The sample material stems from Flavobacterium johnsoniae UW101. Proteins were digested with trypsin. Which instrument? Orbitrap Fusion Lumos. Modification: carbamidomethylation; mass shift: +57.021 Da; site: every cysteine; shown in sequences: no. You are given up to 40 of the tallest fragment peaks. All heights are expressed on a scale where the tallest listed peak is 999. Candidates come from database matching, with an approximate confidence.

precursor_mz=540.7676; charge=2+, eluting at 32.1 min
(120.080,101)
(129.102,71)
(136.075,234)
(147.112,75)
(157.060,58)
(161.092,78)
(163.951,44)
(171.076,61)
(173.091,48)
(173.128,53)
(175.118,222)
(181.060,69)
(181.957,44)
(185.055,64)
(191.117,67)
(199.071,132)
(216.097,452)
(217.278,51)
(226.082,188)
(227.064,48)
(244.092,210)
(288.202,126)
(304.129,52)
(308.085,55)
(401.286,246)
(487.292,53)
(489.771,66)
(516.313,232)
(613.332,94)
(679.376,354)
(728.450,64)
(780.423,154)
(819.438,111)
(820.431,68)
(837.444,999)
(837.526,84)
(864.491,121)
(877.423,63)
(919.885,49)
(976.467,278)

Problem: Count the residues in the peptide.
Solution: 9 residues long.

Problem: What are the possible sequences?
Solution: NEGTYDLIR (confidence 99%)

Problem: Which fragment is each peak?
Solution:
| m/z | ion |
|---|---|
| 136.075 | immonium Y |
| 175.118 | y1 |
| 216.097 | a2 |
| 226.082 | b2-H2O |
| 227.064 | b2-NH3 |
| 244.092 | b2 |
| 288.202 | y2 |
| 401.286 | y3 |
| 516.313 | y4 |
| 679.376 | y5 |
| 780.423 | y6 |
| 819.438 | y7-H2O |
| 837.444 | y7 |

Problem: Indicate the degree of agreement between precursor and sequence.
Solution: The theoretical m/z is 540.7696, which gives an error of -3.8 ppm.